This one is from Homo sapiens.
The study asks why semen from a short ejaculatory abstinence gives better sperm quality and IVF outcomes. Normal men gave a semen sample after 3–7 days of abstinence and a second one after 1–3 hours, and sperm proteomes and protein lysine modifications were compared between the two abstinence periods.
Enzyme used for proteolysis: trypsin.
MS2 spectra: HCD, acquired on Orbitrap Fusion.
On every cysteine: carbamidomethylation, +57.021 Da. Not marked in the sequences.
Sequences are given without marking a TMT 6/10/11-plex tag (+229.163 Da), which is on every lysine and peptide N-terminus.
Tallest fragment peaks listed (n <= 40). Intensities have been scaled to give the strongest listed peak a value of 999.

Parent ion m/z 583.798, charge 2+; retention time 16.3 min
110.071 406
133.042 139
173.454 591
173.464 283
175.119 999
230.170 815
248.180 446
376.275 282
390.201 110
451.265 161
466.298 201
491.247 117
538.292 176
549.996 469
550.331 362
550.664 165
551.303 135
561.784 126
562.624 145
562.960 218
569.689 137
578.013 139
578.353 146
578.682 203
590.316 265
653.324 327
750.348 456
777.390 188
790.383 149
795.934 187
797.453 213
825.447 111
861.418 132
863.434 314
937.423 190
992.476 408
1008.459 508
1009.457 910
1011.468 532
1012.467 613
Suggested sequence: CTVCLER
Match confidence: confident
Chemical formula: C44[13C]4H84N13[15N]O15S2 | Calculated monoisotopic mass: 1165.5787 Da | Cleavages seen: 6 of 6 | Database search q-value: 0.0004 | Source protein: BRCA1-associated protein (BRAP, Q7Z569) | Taxon: Homo sapiens | Observed mass: 1165.581 Da | Residues the ladder does not order: none
Peak assignments: 133.042 C(cam) immonium, 175.119 y1, 230.170 cleaved tag, 390.201 b1, 491.247 b2, 590.316 b3, 750.348 b4, 777.390 y6, 863.434 b5, 992.476 b6